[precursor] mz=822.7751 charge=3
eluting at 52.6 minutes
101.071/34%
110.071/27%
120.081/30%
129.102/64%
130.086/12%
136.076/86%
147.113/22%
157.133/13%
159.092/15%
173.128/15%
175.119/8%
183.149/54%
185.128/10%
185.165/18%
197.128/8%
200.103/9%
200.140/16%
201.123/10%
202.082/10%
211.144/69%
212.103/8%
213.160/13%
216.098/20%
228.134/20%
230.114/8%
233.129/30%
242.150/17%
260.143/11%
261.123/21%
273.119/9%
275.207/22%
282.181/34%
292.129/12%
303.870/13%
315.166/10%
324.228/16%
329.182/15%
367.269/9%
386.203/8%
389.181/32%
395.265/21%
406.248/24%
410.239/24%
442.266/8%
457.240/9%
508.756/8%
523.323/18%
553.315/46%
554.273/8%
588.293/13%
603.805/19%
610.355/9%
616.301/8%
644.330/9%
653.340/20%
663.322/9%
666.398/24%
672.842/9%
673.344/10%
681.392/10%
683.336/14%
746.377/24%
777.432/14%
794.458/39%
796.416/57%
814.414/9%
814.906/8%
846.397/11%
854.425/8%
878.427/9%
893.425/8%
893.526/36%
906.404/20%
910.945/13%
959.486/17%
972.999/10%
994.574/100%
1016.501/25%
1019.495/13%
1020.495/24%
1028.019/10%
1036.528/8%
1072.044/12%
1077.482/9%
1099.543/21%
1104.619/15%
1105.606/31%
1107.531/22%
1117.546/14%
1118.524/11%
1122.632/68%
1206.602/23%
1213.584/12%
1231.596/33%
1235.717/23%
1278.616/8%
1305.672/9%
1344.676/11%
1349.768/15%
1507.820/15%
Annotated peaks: 147.11 is y1 +K | 275.21 is y2 +K | 406.25 is y3 +M | 553.32 is y4 +F | 666.40 is y5 +L | 794.46 is y6 +Q | 893.53 is y7 +V | 994.57 is y8 +T | 1122.63 is y9 +Q | 1235.72 is y10 +L | 1349.77 is y11 +N | 1507.82 is y13 +GT | 1036.53 is y18++ | 1072.04 is y19++ +A | 211.14 is b2 +LP | 324.23 is b3 +L | 395.27 is b4 +A | 523.32 is b5 +Q | 610.36 is b6 +S | 681.39 is b7 +A | 796.42 is b8 +D | 959.49 is b9 +Y | 1016.50 is b10 +G | 1117.55 is b11 +T | 1231.60 is b12 +N | 1344.68 is b13 +L | 129.10 is y1-H2O | 130.09 is y1-NH3 | 777.43 is y6-NH3 | 1104.62 is y9-H2O | 1105.61 is y9-NH3 | 1028.02 is y18-NH3++ | 1099.54 is b11-H2O | 1213.58 is b12-H2O | 183.15 is a2 | 367.27 is a4 | 157.13 is internal LA-CO | 173.13 is internal TV-CO | 185.13 is internal LA | 200.10 is internal AQ | 200.14 is internal NL-CO | 201.12 is internal TV | 212.10 is internal QT-H2O | 216.10 is internal QS | 228.13 is internal NL | 230.11 is internal QT | 242.15 is internal LQ | 260.14 is internal MK | 273.12 is internal GTN | 282.18 is internal PLA | 329.18 is internal TNL | 386.20 is internal GTNL | 410.24 is internal PLAQ | 442.27 is internal LQTV | 457.24 is internal TNLQ | 101.07 is immonium Q | 120.08 is immonium F | 136.08 is immonium Y
Putative peptide: LPLAQSADYGTNLQTVQLFMKK - 50%; else PLLAQSADYGTNLQTVQLFMKK - 45%
Precursor neutral mass: 2465.303 Da

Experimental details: This one is from Homo sapiens. Cleaved with trypsin. Fragment spectra were generated by HCD and measured on Q Exactive.